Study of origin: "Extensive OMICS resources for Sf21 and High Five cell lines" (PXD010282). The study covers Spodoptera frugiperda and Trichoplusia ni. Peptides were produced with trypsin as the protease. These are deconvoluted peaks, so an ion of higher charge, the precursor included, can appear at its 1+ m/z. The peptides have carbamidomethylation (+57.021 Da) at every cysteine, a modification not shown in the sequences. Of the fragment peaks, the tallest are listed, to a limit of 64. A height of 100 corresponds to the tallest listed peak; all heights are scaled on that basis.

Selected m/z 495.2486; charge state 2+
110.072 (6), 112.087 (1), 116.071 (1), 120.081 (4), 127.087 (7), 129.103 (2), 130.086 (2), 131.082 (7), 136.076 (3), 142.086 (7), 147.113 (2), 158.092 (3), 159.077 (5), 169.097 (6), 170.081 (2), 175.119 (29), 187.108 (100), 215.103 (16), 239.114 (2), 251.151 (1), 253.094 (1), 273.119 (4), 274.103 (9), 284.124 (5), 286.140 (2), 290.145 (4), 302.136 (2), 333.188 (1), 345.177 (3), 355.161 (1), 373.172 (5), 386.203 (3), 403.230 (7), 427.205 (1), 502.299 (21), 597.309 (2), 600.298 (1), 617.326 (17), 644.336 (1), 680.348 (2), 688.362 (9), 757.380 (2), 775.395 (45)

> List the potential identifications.
DVSADVIDR
ID confidence: 0.99

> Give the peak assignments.
175.119 is y1+, 290.145 is y2+, 403.230 is y3+, 502.299 is y4+, 617.326 is y5+, 688.362 is y6+, 775.395 is y7+, 215.103 is b2+, 302.136 is b3+, 373.172 is b4+, 158.092 is y1-NH3+, 273.119 is y2-NH3+, 386.203 is y3-NH3+, 600.298 is y5-NH3+, 757.380 is y7-H2O+, 284.124 is b3-H2O+, 355.161 is b4-H2O+, 187.108 is a2+, 345.177 is a4+, 131.082 is internal SA-CO, 159.077 is internal SA, 274.103 is internal SAD, 286.140 is internal ADV, 112.087 is imm(R-NH3)

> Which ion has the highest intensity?
For m/z 187.108, the assignment is a2+: the first 2 residues (DV), charge 1+, minus CO.

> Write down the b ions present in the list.
b2, b3 and b4.

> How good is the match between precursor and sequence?
From the calculated m/z, 495.2485, an error of +0.1 ppm follows.